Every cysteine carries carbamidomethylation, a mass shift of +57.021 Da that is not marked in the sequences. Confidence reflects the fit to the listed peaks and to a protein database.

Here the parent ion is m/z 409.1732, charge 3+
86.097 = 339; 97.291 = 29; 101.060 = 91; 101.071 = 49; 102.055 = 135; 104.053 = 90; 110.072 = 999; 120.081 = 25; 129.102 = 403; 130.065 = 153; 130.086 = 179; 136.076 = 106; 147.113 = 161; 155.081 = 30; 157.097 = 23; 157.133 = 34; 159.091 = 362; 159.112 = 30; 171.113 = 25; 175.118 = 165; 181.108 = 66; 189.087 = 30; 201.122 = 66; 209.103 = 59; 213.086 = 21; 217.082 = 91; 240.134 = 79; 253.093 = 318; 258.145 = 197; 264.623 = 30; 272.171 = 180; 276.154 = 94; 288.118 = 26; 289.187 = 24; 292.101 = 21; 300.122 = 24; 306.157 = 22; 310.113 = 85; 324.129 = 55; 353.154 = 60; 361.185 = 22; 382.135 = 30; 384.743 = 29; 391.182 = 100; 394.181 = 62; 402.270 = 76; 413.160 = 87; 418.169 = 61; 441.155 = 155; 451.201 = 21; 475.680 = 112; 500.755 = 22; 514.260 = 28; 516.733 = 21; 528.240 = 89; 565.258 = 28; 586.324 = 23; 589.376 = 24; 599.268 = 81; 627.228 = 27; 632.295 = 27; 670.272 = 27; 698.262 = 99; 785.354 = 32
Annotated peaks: y1 +K at 147.113 | y2 +E at 276.154 | y3 +D at 391.182 | y4 +H at 528.240 | y4^2 at 264.623 | y5 +A at 599.268 | y6 +W at 785.354 | b2 +HD at 253.093 | b3 +G at 310.113 | b4 +M at 441.155 | b5 +W at 627.228 | b6 +A at 698.262 | b7^2 +H at 418.169 | b8^2 +D at 475.680 | y1-18 at 129.102 | y1-17 at 130.086 | y2-18 at 258.145 | b3-18 at 292.101 | a4 at 413.160 | a6 at 670.272 | internal AH-28 at 181.108 | internal AH at 209.103 | internal AHD at 324.129 | internal HDE at 382.135 | immonium E at 102.055 | immonium M at 104.053 | immonium H at 110.072 | immonium W at 159.091
Putative IDs: {"HDGMWAHDEK": "firm, 99%"}
Chemical formula: C52H72N16O17S
Calculated monoisotopic mass: 1224.4982 Da
Precursor mass error: -0.4 ppm
Intensity explained: 66%
Backbone bonds with an ion: 8 of 9
Protein match: T-complex protein 1 subunit delta (TGGT1_272910, S7V3B1)
Precursor neutral mass: 1224.498 Da
Order taken from the database: H1-D2

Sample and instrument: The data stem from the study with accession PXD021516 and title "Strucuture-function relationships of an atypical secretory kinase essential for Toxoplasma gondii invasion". The biological material was derived from Toxoplasma gondii GT1. The protein sample was treated with trypsin for digestion. The peptides were measured on Q Exactive Plus.